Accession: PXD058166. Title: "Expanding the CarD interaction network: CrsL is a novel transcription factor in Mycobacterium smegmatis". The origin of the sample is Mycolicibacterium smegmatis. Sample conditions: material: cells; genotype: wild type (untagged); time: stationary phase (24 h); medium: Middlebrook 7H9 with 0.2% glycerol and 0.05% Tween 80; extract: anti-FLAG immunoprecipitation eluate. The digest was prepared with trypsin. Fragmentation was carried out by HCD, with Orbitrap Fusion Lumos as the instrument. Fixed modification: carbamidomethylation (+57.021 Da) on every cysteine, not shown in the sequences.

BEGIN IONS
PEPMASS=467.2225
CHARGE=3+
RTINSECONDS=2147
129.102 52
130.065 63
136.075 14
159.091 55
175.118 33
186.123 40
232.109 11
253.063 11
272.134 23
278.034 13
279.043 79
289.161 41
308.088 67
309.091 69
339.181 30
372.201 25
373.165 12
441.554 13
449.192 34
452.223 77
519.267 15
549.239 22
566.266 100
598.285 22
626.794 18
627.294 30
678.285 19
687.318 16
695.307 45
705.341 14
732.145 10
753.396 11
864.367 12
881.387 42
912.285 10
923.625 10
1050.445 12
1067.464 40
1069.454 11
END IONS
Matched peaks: 175.118 is y1, 289.161 is y2, 452.223 is y3, 566.266 is y4, 695.307 is y5, 881.387 is y6, 1067.464 is y7, 598.285 is y8²⁺, 626.794 is y9²⁺, 519.267 is b4, 705.341 is b5, 272.134 is y2-NH3, 549.239 is y4-NH3, 678.285 is y5-NH3, 864.367 is y6-NH3, 1050.445 is y7-NH3, 186.123 is internal GK, 372.201 is internal GKW, 373.165 is internal WW, 136.075 is imm(Y), 159.091 is imm(W)
Putative IDs:
* FGKWWENYNR - 99%
From protein: Propane 2-monooxygenase, hydroxylase component large subunit (mimA, A0QTU8) | Order not shown by the fragments: none